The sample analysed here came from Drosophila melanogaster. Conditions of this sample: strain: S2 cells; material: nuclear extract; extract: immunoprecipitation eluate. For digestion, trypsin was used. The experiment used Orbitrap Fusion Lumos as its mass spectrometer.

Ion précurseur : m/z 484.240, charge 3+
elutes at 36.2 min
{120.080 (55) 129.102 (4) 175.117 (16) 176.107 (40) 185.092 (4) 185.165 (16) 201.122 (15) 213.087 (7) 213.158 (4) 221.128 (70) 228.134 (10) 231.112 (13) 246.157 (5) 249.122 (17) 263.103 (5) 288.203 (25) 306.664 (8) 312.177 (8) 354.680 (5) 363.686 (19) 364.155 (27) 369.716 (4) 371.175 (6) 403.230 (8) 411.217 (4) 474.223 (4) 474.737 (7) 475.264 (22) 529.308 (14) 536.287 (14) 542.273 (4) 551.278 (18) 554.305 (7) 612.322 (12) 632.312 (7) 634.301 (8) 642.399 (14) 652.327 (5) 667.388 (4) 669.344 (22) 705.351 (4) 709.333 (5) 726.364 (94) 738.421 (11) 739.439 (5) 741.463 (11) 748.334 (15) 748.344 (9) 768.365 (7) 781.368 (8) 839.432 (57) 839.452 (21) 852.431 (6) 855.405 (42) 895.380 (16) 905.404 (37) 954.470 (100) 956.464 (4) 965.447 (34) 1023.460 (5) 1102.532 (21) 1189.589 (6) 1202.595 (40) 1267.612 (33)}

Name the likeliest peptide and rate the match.
FTTFDLGGHTQAR, probability 99%

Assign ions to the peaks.
ion	m/z
immonium F	120.08
y1	175.12
a2	221.13
LGG internal	228.13
b2-H2O	231.11
y2	246.16
b2	249.12
FD internal	263.10
y5++	306.66
y7-H2O++	354.68
y7++	363.69
y8-H2O++	411.22
y4	475.26
y10-H2O++	542.27
y10++	551.28
y5	612.32
y12++	652.33
y6	669.34
y7-NH3	709.33
y7	726.36
y8	839.45
y9	954.47
y11	1202.60